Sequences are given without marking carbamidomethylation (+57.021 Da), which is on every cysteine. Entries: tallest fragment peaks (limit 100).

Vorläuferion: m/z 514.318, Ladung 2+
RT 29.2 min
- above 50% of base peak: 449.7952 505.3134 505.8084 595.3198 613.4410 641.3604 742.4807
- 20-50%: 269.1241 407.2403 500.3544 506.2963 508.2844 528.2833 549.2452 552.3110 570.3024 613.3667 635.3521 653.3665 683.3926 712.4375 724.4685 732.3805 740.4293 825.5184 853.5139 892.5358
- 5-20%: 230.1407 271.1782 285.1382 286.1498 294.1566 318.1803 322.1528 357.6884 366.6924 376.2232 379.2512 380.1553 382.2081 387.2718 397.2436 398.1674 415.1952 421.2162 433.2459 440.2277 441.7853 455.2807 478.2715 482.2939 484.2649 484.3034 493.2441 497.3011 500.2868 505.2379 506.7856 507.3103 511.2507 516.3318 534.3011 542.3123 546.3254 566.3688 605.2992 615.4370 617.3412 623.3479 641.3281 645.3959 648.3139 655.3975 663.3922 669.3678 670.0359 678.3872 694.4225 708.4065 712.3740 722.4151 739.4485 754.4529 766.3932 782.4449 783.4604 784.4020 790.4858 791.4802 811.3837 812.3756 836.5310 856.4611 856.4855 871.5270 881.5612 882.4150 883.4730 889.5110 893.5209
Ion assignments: b_2-NH3 (269.1241), y_2-NH3 (271.1782), b_2 (286.1498), y_3 (387.2718), b_3-NH3 (398.1674), b_3 (415.1952), y_7++ (449.7952), y_4 (500.3544), prec-H2O++ (505.3134), prec-NH3++ (505.8084), b_4-NH3 (511.2507), b_4 (528.2833), a_5 (613.3667), y_5 (613.4410), b_5-H2O (623.3479), b_5 (641.3604), a_6 (712.4375), b_6-H2O (722.4151), y_6-H2O (724.4685), b_6 (740.4293), y_6 (742.4807), a_7 (825.5184), b_7 (853.5139), y_7-NH3 (881.5612)
Hits:
- EREIIVLR (almost certain, 99%)
Molecular formula: C45H82N14O13
Calculated mass: 1026.6186 Da
Intensity explained: 43%
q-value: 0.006
Measured neutral mass: 1026.621 Da

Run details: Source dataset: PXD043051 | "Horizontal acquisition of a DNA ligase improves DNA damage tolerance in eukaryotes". This one is from Adineta vaga. Sample details: material: whole animal soluble protein extract. enzyme=trypsin. The data come from timsTOF Pro.